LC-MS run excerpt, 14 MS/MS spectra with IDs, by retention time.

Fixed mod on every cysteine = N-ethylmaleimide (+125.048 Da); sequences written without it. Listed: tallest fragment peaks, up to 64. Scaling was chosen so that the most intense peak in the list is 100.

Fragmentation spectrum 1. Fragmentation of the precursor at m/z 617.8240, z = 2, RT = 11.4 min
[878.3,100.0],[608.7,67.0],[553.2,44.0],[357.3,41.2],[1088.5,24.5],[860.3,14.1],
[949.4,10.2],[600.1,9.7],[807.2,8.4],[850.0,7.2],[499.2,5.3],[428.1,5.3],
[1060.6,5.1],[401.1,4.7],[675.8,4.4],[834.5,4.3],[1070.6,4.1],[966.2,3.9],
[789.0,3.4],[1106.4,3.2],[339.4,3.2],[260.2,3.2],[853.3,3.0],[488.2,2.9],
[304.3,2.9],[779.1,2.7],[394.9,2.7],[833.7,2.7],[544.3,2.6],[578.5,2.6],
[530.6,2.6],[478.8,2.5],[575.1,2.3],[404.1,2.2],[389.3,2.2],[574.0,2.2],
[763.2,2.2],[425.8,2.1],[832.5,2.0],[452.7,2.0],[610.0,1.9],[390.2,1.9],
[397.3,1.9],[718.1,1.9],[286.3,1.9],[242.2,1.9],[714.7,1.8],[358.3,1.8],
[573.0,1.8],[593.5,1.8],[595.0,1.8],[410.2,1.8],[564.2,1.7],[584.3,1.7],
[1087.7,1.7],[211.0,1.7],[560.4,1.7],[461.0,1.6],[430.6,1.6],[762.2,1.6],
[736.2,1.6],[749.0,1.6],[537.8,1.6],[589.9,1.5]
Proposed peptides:
  ERDATYAAPLK, almost certain
Cleavages seen: 9 of 10
Observed mass: 1233.633 Da
Peak assignments:
y2: 260.2
y3: 357.3
y4: 428.1
y5: 499.2
y7: 763.2
y8: 834.5
y9: 949.4
y10^2+: 553.2
b3: 401.1
b7: 807.2
b8: 878.3
b10: 1088.5
b8-18: 860.3
b10-18: 1070.6
a10: 1060.6
prec-18^2+: 608.7
y3 iso1: 358.3

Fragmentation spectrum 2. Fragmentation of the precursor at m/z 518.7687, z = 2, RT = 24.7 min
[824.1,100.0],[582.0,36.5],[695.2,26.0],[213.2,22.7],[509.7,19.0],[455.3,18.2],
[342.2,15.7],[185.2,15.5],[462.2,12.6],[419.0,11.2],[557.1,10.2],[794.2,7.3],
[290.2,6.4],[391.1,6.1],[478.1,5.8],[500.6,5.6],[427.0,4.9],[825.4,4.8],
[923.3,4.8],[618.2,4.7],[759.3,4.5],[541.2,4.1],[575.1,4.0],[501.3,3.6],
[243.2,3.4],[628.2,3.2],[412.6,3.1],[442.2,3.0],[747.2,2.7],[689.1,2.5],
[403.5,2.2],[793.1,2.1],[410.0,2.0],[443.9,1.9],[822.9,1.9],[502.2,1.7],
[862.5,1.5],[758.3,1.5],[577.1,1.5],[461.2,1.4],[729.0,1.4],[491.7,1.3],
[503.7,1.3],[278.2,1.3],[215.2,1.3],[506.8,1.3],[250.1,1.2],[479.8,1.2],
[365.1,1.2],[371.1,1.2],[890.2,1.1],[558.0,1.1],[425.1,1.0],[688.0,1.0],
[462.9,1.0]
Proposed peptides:
  IVEIYEDR, almost certain
Cleavages seen: 6 of 7
Observed mass: 1035.523 Da
Peak assignments:
y2: 290.2
y3: 419.0
y4: 582.0
y5: 695.2
y6: 824.1
y6^2+: 412.6
y7: 923.3
y7^2+: 462.2
b2: 213.2
b3: 342.2
b4: 455.3
b5: 618.2
b6: 747.2
a2: 185.2
prec-18^2+: 509.7

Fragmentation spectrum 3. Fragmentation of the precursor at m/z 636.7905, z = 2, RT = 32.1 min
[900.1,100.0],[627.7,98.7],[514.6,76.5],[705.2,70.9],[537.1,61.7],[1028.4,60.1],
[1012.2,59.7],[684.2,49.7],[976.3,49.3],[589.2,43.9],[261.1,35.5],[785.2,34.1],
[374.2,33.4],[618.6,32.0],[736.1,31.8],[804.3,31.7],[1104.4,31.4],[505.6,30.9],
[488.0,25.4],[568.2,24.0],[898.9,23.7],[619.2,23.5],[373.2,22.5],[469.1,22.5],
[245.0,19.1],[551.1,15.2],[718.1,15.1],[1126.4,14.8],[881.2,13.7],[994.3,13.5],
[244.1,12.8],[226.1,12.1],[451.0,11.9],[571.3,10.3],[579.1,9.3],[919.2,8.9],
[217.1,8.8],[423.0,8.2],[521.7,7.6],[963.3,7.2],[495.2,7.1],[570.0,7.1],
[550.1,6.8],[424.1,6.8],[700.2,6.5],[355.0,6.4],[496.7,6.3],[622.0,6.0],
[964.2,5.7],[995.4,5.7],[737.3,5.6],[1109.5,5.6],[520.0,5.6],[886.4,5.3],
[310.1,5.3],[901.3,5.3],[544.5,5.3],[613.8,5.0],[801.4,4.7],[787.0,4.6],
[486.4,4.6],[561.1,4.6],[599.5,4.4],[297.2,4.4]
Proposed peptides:
  DEQDTFYINK, almost certain
Cleavages seen: 9 of 9
Observed mass: 1271.566 Da
Peak assignments:
y2: 261.1
y3: 374.2
y4: 537.1
y5: 684.2
y6: 785.2
y7: 900.1
y7^2+: 451.0
y8: 1028.4
y8^2+: 514.6
y9^2+: 579.1
b2: 245.0
b3: 373.2
b4: 488.0
b5: 589.2
b6: 736.1
b7: 898.9
b8: 1012.2
b9: 1126.4
y4-17: 520.0
b3-18: 355.0
b6-18: 718.1
b7-18: 881.2
b8-18: 994.3
a2: 217.1
a5: 561.1
prec-18^2+: 627.7
b6 iso1: 737.3
b8-18 iso1: 995.4

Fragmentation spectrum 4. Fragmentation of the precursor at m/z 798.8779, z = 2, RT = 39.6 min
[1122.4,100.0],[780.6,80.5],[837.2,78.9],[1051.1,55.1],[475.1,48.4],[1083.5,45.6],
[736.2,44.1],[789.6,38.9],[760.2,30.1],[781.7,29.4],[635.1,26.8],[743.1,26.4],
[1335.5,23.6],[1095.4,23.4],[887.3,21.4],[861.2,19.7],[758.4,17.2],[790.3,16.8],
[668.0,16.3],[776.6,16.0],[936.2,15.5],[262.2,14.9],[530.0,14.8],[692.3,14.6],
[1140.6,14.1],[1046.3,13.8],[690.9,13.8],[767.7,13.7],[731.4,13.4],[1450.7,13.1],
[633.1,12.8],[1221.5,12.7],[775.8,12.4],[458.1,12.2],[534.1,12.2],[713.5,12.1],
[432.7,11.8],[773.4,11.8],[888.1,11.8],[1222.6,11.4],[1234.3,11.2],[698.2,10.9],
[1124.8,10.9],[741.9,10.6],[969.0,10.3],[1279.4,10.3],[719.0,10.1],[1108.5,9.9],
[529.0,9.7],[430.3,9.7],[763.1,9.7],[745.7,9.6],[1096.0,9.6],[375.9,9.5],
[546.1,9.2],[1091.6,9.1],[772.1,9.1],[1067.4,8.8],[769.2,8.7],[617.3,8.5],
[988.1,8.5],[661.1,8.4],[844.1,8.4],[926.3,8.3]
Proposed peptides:
  NFNVADVTTTTDGNK, almost certain
Cleavages seen: 11 of 14
Observed mass: 1595.741 Da
Peak assignments:
y5: 534.1
y6: 635.1
y7: 736.2
y8: 837.2
y9: 936.2
y10: 1051.1
y11: 1122.4
y12: 1221.5
y13: 1335.5
y14^2+: 741.9
b3: 375.9
b4: 475.1
b5: 546.1
b6: 661.1
b7: 760.2
b8: 861.2
b12: 1279.4
b4-17: 458.1
b5-17: 529.0
b7-17: 743.1
b10-17: 1046.3
a6: 633.1
prec-18^2+: 789.6
y12 iso1: 1222.6

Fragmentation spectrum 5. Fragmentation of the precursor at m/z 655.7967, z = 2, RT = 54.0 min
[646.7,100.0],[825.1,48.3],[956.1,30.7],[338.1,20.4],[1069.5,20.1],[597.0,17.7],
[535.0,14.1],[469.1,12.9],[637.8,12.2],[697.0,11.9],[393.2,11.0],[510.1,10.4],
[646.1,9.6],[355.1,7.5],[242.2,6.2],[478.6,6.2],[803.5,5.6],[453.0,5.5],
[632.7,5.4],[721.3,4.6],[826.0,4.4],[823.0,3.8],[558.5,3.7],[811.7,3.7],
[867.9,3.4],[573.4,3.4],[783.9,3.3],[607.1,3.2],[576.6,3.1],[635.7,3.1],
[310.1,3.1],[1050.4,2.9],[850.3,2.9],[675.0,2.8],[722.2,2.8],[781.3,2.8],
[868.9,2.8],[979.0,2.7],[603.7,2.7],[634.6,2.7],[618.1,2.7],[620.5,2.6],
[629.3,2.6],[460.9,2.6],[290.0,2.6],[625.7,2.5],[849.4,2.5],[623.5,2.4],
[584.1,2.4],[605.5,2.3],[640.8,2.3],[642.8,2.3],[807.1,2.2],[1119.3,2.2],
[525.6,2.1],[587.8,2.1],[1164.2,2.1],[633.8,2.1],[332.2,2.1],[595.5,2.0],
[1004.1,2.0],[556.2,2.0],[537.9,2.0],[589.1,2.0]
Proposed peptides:
  QLLMCSGYDR, almost certain
Cleavages seen: 7 of 9
Observed mass: 1309.579 Da
Peak assignments:
y2: 290.0
y3: 453.0
y4: 510.1
y5: 597.0
y6: 825.1
y7: 956.1
y8: 1069.5
y8^2+: 535.0
b2: 242.2
b3: 355.1
y6-18: 807.1
b3-17: 338.1
b4-17: 469.1
b5-17: 697.0
b8-17: 1004.1
b9-17: 1119.3
prec-18^2+: 646.7
y6 iso1: 826.0

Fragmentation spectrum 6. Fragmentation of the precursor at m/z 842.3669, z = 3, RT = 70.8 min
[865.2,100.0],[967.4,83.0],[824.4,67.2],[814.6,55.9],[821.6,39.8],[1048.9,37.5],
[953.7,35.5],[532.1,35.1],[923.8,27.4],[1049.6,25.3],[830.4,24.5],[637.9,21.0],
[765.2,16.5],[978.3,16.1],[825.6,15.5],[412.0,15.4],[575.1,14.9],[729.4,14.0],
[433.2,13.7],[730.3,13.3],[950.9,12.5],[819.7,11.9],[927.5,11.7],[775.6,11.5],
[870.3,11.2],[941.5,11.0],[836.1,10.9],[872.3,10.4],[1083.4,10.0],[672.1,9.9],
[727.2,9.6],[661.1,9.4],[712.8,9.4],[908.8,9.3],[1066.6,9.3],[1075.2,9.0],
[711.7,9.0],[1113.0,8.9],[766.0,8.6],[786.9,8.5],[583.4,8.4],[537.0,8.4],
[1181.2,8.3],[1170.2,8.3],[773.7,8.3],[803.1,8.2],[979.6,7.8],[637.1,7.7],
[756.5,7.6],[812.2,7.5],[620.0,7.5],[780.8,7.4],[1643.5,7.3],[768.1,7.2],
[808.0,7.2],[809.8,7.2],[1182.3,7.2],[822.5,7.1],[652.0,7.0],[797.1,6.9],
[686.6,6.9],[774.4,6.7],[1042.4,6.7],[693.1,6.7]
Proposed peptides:
  QGDQYSCM(+15.99)VGHEALPMNFTQK, almost certain
Cleavages seen: 13 of 20
Observed mass: 2524.079 Da
Peak assignments:
y5: 637.1
y6: 768.1
y7: 865.2
y8: 978.3
y9: 1049.6
y12^2+: 686.6
y14^2+: 809.8
y15^2+: 923.8
y16^2+: 967.4
y17^2+: 1048.9
y18^2+: 1113.0
y19^2+: 1170.2
y19^3+: 780.8
b13^2+: 774.4
b18^2+: 1075.2
b4-17: 412.0
b5-17: 575.1
b6-18: 661.1
b13-18^2+: 765.2
b14-17: 1643.5
b14-18^2+: 821.6
b15-18^2+: 870.3
b18-18^2+: 1066.6
y7^2+ or y11-18^3+: 433.2

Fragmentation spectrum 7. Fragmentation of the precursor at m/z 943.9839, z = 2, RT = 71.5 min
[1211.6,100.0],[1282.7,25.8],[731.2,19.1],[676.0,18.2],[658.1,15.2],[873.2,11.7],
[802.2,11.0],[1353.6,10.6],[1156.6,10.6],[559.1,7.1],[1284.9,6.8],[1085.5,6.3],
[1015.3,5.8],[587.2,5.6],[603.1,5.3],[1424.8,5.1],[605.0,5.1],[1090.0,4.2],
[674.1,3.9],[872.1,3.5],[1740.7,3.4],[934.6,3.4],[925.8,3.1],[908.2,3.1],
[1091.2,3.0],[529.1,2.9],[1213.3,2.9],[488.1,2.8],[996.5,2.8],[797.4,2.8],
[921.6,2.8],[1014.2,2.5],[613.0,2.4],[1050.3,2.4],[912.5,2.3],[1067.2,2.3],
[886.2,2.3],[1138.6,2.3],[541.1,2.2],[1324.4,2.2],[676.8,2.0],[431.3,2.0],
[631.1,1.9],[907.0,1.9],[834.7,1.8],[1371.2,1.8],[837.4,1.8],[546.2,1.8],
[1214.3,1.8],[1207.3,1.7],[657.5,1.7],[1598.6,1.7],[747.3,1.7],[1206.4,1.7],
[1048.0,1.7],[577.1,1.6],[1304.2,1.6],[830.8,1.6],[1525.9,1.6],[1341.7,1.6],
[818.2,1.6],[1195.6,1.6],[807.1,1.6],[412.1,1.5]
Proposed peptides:
  FDVTAAAPVAAAAGAGDAAAAK, almost certain
Cleavages seen: 12 of 21
Observed mass: 1885.953 Da
Peak assignments:
y6: 546.2
y7: 603.1
y8: 674.1
y9: 731.2
y10: 802.2
y11: 873.2
y13: 1015.3
y15: 1211.6
y16: 1282.7
y17: 1353.6
b6: 605.0
b7: 676.0
b9: 872.1
b11: 1014.2
b12: 1085.5
b13: 1156.6
b14: 1213.3
b19: 1598.6
b21: 1740.7
y6-17: 529.1
b6-18: 587.2
b7-18: 658.1
b12-18: 1067.2
b13-18: 1138.6
b14 iso1: 1214.3

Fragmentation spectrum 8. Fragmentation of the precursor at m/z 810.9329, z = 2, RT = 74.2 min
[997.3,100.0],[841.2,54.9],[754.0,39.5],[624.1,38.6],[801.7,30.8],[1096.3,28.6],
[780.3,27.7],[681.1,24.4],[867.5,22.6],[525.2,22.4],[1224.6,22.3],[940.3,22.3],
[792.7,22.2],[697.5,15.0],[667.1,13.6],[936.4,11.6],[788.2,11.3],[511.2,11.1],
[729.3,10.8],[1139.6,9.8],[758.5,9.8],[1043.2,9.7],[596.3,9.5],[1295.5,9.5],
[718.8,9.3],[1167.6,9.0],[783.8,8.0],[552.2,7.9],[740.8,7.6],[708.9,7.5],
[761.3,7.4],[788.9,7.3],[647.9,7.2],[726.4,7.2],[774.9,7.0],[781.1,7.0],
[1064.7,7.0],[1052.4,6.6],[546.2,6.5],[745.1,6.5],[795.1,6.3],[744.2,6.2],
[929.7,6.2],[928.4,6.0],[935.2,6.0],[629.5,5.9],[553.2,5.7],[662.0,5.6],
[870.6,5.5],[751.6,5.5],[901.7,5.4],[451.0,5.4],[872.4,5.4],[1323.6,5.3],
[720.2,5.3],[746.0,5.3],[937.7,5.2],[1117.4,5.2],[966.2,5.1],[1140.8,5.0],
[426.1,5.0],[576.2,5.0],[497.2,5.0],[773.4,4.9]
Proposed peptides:
  LLVAGAVGVSSDTFER, almost certain
Cleavages seen: 11 of 15
Observed mass: 1619.851 Da
Peak assignments:
y3: 451.0
y4: 552.2
y5: 667.1
y6: 754.0
y7: 841.2
y8: 940.3
y9: 997.3
y10: 1096.3
y11: 1167.6
y12: 1224.6
y13: 1295.5
b6: 525.2
b7: 624.1
b8: 681.1
b9: 780.3
b10: 867.5
b11-18: 936.4
a5: 426.1
a6: 497.2
a7: 596.3
prec-18^2+: 801.7
b9 iso1: 781.1

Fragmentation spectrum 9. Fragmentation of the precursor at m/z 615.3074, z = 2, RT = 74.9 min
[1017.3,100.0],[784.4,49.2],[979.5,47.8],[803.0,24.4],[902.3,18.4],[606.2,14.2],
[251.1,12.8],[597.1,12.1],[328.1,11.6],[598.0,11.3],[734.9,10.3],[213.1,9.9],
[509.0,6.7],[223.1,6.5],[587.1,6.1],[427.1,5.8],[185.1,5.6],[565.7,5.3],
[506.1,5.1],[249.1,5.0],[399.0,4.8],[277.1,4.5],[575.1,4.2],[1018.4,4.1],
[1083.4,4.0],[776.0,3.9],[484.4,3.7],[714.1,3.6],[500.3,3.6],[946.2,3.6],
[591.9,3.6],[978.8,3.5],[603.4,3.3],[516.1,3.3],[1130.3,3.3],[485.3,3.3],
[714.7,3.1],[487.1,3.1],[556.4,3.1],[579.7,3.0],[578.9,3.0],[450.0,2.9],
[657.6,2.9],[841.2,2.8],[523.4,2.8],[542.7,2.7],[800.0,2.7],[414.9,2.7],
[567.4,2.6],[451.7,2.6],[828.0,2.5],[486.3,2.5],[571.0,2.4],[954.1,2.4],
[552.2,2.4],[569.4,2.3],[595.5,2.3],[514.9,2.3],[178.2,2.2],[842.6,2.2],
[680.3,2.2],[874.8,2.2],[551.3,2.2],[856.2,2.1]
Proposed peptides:
  VLDVCDALEK, almost certain
Cleavages seen: 7 of 9
Observed mass: 1228.600 Da
Peak assignments:
y5: 575.1
y6: 803.0
y7: 902.3
y8: 1017.3
y9: 1130.3
b2: 213.1
b3: 328.1
b4: 427.1
b7: 841.2
b9: 1083.4
a2: 185.1
a4: 399.0
prec-18^2+: 606.2
y8 iso1: 1018.4

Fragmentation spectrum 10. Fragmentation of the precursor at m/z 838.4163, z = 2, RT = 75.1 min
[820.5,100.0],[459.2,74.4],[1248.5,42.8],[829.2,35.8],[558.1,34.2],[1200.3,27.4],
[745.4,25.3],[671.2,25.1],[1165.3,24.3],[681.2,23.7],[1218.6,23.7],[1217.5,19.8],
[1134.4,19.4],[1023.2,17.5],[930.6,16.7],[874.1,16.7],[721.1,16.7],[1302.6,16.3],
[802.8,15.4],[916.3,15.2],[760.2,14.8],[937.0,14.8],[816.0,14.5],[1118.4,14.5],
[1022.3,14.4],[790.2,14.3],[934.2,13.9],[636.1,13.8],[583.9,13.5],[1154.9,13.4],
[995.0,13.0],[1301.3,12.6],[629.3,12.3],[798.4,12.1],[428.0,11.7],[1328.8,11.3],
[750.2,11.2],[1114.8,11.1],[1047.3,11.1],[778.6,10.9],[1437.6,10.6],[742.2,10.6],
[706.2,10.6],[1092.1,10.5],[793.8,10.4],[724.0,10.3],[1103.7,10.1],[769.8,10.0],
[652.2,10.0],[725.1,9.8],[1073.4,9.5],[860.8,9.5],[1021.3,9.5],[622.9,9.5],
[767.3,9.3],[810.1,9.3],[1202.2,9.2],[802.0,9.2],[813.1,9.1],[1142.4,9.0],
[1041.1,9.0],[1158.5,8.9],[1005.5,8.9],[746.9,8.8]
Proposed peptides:
  AGEAVNSMNMLVGNIR, almost certain
Cleavages seen: 9 of 15
Observed mass: 1674.818 Da
Peak assignments:
y4: 459.2
y5: 558.1
y6: 671.2
y8: 916.3
y9: 1047.3
y10: 1134.4
y11: 1248.5
y15^2+: 802.8
b5: 428.0
b7: 629.3
b8: 760.2
b9: 874.1
b11: 1118.4
b12: 1217.5
b8-18: 742.2
prec-18^2+: 829.2

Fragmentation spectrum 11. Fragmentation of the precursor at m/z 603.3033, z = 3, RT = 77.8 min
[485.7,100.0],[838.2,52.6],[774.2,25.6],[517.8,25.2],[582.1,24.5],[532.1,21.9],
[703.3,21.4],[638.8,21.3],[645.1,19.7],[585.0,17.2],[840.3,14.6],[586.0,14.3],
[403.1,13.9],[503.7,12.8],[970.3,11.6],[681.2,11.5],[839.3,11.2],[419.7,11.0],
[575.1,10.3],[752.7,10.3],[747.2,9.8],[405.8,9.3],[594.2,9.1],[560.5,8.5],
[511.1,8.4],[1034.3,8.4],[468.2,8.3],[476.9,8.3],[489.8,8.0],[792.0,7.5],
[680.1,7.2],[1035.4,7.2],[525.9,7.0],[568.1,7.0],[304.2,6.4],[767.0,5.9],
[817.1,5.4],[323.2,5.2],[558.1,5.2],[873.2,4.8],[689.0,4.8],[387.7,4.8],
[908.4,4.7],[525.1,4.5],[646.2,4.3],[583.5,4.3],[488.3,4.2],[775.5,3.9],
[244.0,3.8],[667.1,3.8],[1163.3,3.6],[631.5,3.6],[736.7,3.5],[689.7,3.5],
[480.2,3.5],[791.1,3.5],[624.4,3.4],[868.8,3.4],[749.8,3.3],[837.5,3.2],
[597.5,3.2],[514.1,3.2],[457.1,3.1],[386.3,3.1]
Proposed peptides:
  AGWDTHGLPVELEVER, almost certain
Cleavages seen: 11 of 15
Observed mass: 1806.888 Da
Peak assignments:
y2: 304.2
y3: 403.1
y4: 532.1
y5: 645.1
y5^2+: 323.2
y6: 774.2
y6^2+: 387.7
y7: 873.2
y8: 970.3
y8^2+: 485.7
y12^2+: 689.7
y13^2+: 747.2
y14^2+: 840.3
y14^3+: 560.5
y15^2+: 868.8
b8: 838.2
b8^2+: 419.7
b9^2+: 468.2
b10: 1034.3
b10^2+: 517.8
b11: 1163.3
b11^2+: 582.1
b12^2+: 638.8
b13^2+: 703.3
b14^2+: 752.7
y4-18: 514.1
y5 iso1: 646.2
b8 iso1: 839.3

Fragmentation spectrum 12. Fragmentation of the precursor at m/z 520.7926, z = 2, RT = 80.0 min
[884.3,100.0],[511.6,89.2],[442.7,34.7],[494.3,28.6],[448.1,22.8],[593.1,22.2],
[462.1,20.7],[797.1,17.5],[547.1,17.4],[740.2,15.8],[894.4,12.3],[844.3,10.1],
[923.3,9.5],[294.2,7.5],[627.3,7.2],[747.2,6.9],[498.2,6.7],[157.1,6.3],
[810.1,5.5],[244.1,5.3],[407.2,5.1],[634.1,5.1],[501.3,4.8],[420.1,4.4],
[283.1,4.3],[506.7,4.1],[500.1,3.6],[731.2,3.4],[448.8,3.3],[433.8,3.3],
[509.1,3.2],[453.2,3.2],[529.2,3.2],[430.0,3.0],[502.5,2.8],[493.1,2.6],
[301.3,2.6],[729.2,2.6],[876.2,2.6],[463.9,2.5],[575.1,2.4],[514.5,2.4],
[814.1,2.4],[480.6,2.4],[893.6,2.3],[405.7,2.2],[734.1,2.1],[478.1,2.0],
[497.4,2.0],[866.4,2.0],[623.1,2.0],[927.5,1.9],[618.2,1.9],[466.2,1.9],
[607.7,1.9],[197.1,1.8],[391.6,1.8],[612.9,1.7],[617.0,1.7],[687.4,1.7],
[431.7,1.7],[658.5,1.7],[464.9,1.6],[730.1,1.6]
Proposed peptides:
  GVSGFVSLFK, almost certain
Cleavages seen: 8 of 9
Observed mass: 1039.571 Da
Peak assignments:
y2: 294.2
y3: 407.2
y4: 494.3
y5: 593.1
y6: 740.2
y7: 797.1
y8: 884.3
y8^2+: 442.7
b2: 157.1
b3: 244.1
b5: 448.1
b6: 547.1
b7: 634.1
b8: 747.2
b9: 894.4
b4-18: 283.1
b5-18: 430.0
b6-18: 529.2
b8-18: 729.2
b9-18: 876.2
a5: 420.1
prec-18^2+: 511.6

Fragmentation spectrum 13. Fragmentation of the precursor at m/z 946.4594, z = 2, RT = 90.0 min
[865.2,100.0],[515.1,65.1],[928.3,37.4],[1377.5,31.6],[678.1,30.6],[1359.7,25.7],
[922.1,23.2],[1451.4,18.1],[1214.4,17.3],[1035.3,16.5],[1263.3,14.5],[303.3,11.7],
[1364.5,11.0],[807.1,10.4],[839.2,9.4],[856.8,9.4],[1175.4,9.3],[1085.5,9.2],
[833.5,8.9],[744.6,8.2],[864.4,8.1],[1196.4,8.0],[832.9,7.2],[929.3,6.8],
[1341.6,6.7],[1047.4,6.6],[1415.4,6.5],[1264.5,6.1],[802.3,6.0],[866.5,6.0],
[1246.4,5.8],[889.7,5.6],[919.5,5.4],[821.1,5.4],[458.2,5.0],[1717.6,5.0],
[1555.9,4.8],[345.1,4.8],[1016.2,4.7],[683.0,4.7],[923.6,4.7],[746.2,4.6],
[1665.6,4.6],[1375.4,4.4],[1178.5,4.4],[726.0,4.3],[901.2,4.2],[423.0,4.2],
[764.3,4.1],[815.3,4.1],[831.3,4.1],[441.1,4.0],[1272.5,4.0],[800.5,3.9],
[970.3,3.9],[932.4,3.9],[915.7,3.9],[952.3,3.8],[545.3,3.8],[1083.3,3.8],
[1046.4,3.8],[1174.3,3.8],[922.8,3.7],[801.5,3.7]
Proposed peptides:
  IITLSTCIDEYPDQR, almost certain
Cleavages seen: 11 of 14
Observed mass: 1890.904 Da
Peak assignments:
y4: 515.1
y5: 678.1
y6: 807.1
y7: 922.1
y8: 1035.3
y9: 1263.3
y10: 1364.5
y11: 1451.4
y13: 1665.6
y13^2+: 833.5
y14^2+: 889.7
b4: 441.1
b8: 970.3
b9: 1085.5
b10: 1214.4
b11: 1377.5
b14: 1717.6
y9-17: 1246.4
b4-18: 423.0
b7-18: 839.2
b8-18: 952.3
b10-18: 1196.4
y9 iso1: 1264.5

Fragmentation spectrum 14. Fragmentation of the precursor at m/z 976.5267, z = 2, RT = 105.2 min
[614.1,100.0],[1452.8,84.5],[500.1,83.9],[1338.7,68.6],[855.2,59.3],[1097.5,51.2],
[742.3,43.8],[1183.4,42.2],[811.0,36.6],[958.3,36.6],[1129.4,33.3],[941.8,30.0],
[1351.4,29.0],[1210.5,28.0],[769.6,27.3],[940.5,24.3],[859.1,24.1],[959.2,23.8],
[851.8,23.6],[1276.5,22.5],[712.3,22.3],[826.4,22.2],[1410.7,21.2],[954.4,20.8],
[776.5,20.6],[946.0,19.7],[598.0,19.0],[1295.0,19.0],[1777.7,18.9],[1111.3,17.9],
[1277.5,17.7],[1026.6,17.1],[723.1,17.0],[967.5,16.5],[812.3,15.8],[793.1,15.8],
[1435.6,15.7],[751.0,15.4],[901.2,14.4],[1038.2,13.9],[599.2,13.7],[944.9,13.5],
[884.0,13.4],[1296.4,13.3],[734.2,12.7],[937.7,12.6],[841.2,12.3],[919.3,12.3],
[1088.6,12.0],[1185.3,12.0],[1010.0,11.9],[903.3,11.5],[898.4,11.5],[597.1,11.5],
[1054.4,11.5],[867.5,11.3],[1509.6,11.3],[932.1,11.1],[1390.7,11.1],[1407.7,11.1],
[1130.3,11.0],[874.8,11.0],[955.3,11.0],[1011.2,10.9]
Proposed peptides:
  TLEVVNLDNVLQNPEVR, almost certain
Cleavages seen: 10 of 16
Observed mass: 1951.039 Da
Peak assignments:
y4: 500.1
y5: 614.1
y6: 742.3
y7: 855.2
y8: 954.4
y10: 1183.4
y11: 1296.4
y12: 1410.7
y13: 1509.6
b10: 1097.5
b11: 1210.5
b12: 1338.7
b13: 1452.8
b16: 1777.7
y5-17: 597.1
b13-17: 1435.6
prec-18^2+: 967.5
y8 iso1: 955.3

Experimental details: Proteolytic enzyme: trypsin. Data were collected with CID fragmentation on Orbitrap Fusion Lumos. Fragment masses are of low resolution, good to about 0.5 m/z.